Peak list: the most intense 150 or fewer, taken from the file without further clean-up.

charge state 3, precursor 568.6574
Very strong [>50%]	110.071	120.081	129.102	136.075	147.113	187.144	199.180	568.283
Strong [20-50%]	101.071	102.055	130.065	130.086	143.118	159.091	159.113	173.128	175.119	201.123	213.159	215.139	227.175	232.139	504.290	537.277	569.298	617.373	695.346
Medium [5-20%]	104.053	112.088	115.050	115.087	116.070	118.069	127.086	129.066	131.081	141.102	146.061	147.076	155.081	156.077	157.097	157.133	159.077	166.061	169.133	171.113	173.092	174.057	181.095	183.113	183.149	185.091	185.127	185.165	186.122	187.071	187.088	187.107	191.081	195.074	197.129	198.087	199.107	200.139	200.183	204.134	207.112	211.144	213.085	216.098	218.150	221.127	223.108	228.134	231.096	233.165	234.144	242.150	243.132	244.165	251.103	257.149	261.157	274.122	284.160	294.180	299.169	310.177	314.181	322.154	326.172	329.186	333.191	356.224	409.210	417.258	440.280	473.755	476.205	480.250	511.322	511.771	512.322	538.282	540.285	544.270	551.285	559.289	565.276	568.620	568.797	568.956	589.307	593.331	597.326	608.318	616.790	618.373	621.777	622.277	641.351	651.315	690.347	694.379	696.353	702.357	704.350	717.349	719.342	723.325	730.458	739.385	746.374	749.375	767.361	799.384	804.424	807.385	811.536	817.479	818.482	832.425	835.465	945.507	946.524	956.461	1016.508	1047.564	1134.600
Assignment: LIETLSTESILSK[GG]R
Match confidence: very strong, 99%
Alternative assignments: none found
Modified residues: a diglycine remnant of ubiquitin on K13
Elemental formula: C73H130N20O26
Calculated mass: 1702.9465 Da
Intensity explained: 16%
Backbone bonds with an ion: 11 of 13
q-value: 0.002
Measured neutral mass: 1702.950 Da
Fragment assignments: y1 at 175.119; y2 at 417.258; y3 at 504.290; y4 at 617.373; y5 at 730.458; y6 at 817.479; y7 at 946.524; y8 at 1047.564; y9 at 1134.600; y12++ at 739.385; b2 at 227.175; b3 at 356.224; y9-NH3++ at 559.289; a2 at 199.180; imm(E) at 102.055; imm(R-NH3) at 112.088; a2 isotope at 200.183; y4 isotope at 618.373; y6 isotope at 818.482

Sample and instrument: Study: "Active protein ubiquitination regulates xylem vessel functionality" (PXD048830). The sample under study is from Arabidopsis thaliana. The sample: material: seedling; treatment: dexamethasone (DEX); dose: 10 uM; time: 6 h; medium: Murashige and Skoog medium; extract: ubiquitin remnant (K-ε-GG) peptide immunoprecipitation. Digestion was done with trypsin. Instrument: Q Exactive Plus, HCD.